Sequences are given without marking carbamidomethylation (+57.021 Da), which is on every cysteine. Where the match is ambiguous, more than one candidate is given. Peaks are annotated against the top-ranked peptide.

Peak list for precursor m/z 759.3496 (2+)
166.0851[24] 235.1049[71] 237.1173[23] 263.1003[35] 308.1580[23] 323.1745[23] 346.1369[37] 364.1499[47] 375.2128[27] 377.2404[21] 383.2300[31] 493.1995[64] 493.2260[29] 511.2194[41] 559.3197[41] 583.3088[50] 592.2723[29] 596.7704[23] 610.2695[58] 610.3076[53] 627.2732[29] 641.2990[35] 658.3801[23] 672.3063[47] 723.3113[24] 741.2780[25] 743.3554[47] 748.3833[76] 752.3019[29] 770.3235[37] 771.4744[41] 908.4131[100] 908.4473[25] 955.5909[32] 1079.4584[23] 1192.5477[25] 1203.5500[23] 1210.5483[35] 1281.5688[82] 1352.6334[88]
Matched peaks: y1 = 166.0851, y2 = 237.1173, y3 = 308.1580, y7 = 748.3833, y8 = 908.4131, b2 = 263.1003, b3 = 364.1499, b4 = 511.2194, b6 = 770.3235, b10 = 1210.5483, b11 = 1281.5688, b12 = 1352.6334, b3-H2O = 346.1369, b4-H2O = 493.1995, b5-H2O = 592.2723, b6-H2O = 752.3019, b9-H2O = 1079.4584, b10-H2O = 1192.5477, a2 = 235.1049, internal PTEIAA = 583.3088
Top hit: DFTFVCPTEIAAF
Probability: 99%
Modifications: only the fixed ones
Molecular formula: C71H100N14O21S
Calculated monoisotopic mass: 1516.6908 Da
Error: -4.1 ppm
Explained intensity: 59%
Backbone bonds with an ion: 8 of 12
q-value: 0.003
Neutral mass: 1516.685 Da
Cleavage: one end was not made by the enzyme
Stretches of unproven order: D1-F2, P7-I10

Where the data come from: The sample: organism: Mycobacterium bovis BCG; medium: Sauton medium; extract: SDS-PAGE gel band, in-gel trypsin digest. Digestion enzyme: trypsin. Spectra from TripleTOF 5600.